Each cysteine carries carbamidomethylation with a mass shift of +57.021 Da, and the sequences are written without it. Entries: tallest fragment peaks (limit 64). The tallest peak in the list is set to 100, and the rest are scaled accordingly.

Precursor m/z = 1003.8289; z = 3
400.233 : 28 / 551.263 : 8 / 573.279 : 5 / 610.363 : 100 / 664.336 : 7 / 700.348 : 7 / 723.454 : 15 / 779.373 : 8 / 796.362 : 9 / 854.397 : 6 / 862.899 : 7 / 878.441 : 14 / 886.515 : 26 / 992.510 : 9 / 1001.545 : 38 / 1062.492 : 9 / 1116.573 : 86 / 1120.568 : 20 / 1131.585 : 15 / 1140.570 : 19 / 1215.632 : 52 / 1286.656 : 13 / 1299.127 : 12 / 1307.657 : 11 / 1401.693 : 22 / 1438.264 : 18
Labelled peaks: y3 +PQR 400.233; y5 +PI 610.363; y6 +I 723.454; y7 +Y 886.515; y8 +D 1001.545; y9 +D 1116.573; y10 +V 1215.632; y11 +A 1286.656; y12 +D 1401.693; b6 700.348; b18++ 1062.492; b13-NH3++ 796.362
Rank 1: GDNKWVDKIYELM[Oxidation]DAVDDYIPIPQR 0.90
Modified residues: oxidation on M13; Intensity explained: 72%; Cleavages seen: 10 of 24; Measured neutral mass: 3008.465 Da

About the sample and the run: organism=Arabidopsis thaliana. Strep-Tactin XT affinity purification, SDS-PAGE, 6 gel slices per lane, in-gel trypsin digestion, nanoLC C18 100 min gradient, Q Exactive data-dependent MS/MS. Conditions of this sample: material: rosette leaf, StrepTactin affinity eluate. The digest was prepared with trypsin. Mass spectrometer: Q Exactive.